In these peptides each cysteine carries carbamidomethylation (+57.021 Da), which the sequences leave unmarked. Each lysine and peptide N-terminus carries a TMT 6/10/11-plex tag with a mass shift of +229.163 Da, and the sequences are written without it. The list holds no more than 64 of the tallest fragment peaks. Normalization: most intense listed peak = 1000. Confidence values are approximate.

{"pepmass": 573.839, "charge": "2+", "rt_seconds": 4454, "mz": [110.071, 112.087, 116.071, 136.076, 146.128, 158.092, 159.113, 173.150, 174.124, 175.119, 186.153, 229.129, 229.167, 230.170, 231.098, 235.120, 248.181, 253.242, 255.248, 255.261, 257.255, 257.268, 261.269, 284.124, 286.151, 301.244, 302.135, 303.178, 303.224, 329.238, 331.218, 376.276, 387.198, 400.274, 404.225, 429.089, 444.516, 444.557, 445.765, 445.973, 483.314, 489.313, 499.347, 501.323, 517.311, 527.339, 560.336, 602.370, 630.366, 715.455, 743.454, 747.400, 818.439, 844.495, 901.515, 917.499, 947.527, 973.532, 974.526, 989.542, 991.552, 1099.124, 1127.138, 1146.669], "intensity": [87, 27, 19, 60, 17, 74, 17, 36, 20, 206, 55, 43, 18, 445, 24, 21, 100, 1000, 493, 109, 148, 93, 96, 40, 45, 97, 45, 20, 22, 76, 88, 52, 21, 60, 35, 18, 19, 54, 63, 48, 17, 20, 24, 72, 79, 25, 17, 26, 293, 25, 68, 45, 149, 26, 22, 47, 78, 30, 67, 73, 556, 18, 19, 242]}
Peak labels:
* 230.170 = cleaved tag
* 630.366 = b4
* 1146.669 = prec
* 175.119 = y1
* 818.439 = y8
* 301.244 = a1
* 517.311 = y5
* 329.238 = b1
* 158.092 = y1-NH3
* 501.323 = b3
* 743.454 = b5
* 400.274 = b2
* 747.400 = y7
* 302.135 = int. ATE
* 286.151 = y3-NH3
* 229.129 = y2-NH3
* 284.124 = int. ATE-H2O
* 404.225 = y4
* 112.087 = Imm-R-NH3
* 602.370 = a4
* 844.495 = b6
* 715.455 = a5
* 901.515 = b7
* 387.198 = y4-NH3
* 303.178 = y3
* 483.314 = b3-H2O
Possible identities:
* VATELTGAR: 99%
Calculated mass: 1145.6607 Da
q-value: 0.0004
Order not shown by the fragments: none

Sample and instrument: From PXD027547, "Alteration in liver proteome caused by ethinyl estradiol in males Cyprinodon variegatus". The sample was obtained from Cyprinodon variegatus. Recorded for this sample: run type: fraction series; material: liver; sex: male; TMT mix: 5 ethinyl estradiol 100 ng/L pools and 5 solvent control (DMSO) pools; time: 7 days exposure. Peptides were generated by digestion with trypsin. MS instrument: LTQ Orbitrap Elite.